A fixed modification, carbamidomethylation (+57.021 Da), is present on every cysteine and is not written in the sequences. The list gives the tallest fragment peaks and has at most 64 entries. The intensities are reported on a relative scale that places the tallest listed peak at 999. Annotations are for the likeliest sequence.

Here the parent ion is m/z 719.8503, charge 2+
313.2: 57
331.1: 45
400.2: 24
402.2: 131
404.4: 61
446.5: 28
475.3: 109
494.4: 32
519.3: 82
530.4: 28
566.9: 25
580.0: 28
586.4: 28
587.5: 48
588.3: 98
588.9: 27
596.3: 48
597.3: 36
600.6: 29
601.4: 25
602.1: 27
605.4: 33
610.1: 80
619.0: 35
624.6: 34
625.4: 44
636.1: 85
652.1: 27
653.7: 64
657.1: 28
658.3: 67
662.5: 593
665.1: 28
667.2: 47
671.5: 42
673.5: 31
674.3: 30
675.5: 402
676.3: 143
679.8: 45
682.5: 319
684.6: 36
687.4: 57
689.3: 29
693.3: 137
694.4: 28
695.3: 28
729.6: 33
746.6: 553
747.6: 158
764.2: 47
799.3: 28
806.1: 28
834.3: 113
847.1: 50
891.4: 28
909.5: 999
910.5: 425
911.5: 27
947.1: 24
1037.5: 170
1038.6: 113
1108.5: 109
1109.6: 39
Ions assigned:
313.2: b3-H2O
331.1: b3
402.2: b4
475.3: y5
519.3: y10++
530.4: b5
588.3: y6
610.1: y12-H2O++
662.5: y13++
675.5: y7
682.5: b13++
693.3: b6
694.4: b6 iso1
746.6: y8
747.6: y8 iso1
834.3: b8-NH3
891.4: y9-H2O
909.5: y9
910.5: y9 iso1
1037.5: y10
1038.6: y10 iso1
1108.5: y11
1109.6: y11 iso1
Peptide call: DSQAKYASLARGDG [99%]
Chemical formula: C59H95N19O23
Calculated monoisotopic mass: 1437.6848 Da
Precursor error: +0.9 ppm
Explained intensity: 75%
Backbone bonds with an ion: 9 of 13
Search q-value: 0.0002
Species: Schizosaccharomyces pombe
Order taken from the database: S2-Q3, A10-D13

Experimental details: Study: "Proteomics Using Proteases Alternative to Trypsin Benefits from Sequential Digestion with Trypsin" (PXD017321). Sample origin: Schizosaccharomyces pombe OY26. Sample conditions: strain: oy26; material: whole cell lysate; extract: in-gel digest with AspN. Enzymatic digestion was performed using Asp-N. Peptides were fragmented with CID and the spectra were recorded on LTQ Orbitrap Elite. Low-resolution MS/MS; allow 0.5 m/z on fragment masses.